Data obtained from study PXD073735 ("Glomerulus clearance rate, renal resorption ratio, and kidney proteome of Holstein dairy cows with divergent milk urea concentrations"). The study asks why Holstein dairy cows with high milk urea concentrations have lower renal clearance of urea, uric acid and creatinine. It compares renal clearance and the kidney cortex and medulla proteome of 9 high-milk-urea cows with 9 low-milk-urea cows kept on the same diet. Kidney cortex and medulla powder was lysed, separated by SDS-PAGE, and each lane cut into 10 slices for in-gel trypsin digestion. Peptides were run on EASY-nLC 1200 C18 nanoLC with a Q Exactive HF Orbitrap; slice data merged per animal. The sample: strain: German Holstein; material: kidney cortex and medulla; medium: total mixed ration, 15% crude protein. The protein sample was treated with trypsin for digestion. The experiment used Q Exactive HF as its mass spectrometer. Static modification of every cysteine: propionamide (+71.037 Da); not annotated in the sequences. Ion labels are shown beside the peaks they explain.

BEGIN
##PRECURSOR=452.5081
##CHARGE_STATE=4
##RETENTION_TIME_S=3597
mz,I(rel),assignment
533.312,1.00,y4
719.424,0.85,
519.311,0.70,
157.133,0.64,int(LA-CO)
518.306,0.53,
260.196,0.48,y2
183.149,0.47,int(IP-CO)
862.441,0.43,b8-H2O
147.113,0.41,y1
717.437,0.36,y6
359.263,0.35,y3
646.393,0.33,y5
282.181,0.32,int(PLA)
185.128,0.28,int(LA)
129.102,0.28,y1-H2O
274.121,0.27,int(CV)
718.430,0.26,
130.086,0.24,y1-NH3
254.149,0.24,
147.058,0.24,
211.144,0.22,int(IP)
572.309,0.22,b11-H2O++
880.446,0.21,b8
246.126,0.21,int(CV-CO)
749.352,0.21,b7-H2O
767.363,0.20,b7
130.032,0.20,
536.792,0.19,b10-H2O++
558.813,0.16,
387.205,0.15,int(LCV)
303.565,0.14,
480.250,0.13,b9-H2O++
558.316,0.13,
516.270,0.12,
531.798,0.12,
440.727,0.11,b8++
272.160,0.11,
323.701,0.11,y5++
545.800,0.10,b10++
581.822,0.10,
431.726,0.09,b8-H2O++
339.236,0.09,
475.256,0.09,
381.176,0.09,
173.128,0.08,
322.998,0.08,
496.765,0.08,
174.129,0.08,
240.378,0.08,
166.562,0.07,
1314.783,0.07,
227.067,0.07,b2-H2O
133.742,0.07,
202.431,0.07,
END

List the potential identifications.
EDSLKGHIPLALCVLK (prob. 99%)

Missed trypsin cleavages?
The sequence shows 1: after K5.

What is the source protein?
Acyl-CoA synthetase short-chain family member 3, mitochondrial (ACSS3, A7MB45), residues 589 to 604.

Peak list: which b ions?
b7, b8 and b10.